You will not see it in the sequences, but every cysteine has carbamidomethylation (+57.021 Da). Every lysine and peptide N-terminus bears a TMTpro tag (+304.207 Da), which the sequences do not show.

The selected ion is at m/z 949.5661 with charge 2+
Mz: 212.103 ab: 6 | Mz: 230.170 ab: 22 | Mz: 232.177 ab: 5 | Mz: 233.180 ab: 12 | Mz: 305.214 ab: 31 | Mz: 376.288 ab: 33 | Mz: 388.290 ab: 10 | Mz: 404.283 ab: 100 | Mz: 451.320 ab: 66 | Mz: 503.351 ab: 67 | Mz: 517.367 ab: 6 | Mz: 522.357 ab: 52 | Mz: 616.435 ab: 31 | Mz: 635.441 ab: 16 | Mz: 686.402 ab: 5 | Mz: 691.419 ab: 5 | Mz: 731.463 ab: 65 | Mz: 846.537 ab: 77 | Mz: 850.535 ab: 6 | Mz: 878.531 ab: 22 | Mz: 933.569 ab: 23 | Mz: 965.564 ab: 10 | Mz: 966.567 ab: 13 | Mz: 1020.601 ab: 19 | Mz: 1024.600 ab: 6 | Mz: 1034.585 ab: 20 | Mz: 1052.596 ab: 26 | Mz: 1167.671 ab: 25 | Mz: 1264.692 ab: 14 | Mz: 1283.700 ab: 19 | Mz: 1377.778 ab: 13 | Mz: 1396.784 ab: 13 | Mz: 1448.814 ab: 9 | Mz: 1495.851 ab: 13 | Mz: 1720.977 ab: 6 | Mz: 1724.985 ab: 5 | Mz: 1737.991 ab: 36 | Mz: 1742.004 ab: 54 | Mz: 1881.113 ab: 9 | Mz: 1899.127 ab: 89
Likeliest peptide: VVIDFSSPNIAK (confidence 0.99)
Calculated monoisotopic mass: 1897.1170 Da
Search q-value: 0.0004
Protein: Arginine--tRNA ligase, cytoplasmic (RARS, A0A9F2KUR9)
Location: 197-208
Protein's organism: Python bivittatus
Measured neutral mass: 1897.118 Da
Explained peaks:
212.103	int. PN
305.214	tag ion
376.288	a1
404.283	b1
451.320	y1
503.351	b2
522.357	y2
616.435	b3
635.441	y3
731.463	b4
846.537	y5
850.535	a5
878.531	b5
933.569	y6
965.564	b6
1020.601	y7
1024.600	a7
1034.585	b7-H2O
1052.596	b7
1167.671	y8
1264.692	y9-H2O
1377.778	y10-H2O

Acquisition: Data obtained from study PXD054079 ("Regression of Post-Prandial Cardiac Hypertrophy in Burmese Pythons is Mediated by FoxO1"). Sample species: Python bivittatus. Conditions of this sample: material: heart ventricle tissue; mixed: pooled feeding timepoints (TMT multiplex). Digestion: trypsin. MS used: Q Exactive HF-X. These are deconvoluted peaks, so an ion of higher charge, the precursor included, can appear at its 1+ m/z.